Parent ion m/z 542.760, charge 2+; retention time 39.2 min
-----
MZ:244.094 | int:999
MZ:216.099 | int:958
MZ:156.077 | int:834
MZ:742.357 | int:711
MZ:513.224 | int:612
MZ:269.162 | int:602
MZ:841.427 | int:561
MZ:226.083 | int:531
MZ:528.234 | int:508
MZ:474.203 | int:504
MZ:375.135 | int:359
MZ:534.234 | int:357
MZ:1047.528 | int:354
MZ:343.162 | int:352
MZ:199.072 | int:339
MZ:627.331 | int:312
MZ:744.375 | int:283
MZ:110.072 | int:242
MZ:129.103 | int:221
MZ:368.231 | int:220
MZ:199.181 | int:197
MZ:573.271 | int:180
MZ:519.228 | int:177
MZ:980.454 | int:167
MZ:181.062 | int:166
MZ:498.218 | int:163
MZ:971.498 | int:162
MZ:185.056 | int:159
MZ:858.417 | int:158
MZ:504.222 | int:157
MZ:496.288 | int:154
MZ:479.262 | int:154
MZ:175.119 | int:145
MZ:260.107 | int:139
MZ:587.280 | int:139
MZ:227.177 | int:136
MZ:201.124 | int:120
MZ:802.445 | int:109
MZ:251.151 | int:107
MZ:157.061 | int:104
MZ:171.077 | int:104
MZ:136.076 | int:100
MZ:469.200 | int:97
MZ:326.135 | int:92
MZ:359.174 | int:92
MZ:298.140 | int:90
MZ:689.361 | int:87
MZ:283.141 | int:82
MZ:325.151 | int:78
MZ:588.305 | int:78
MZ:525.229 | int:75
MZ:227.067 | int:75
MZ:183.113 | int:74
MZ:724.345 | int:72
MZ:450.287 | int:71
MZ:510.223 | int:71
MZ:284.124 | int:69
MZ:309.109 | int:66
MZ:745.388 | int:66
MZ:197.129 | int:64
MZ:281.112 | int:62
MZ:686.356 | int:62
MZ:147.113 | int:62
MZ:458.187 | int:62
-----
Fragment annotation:
156.077: y1 +H
269.162: y2 +L
368.231: y3 +V
496.288: y4 +Q
627.331: y5 +M
742.357: y6 +D
841.427: y7 +V
244.094: b2 +NE
343.162: b3 +V
458.187: b4 +D
251.151: y2-H2O
479.262: y4-NH3
724.345: y6-H2O
226.083: b2-H2O
227.067: b2-NH3
325.151: b3-H2O
326.135: b3-NH3
216.099: a2
260.107: int MQ
359.174: int MQV
375.135: int DMQ
474.203: int VDMQ
110.072: immonium H
Plausible peptides:
- NEVDMQVLH 0.99
Mods: none
Intensity explained: 56%
Backbone bonds with an ion: 7 of 8
Species: Homo sapiens
Measured neutral mass: 1083.505 Da
Stretches of unproven order: N1-E2

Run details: Sample organism: Homo sapiens. The technique used to fragment the peptides was HCD.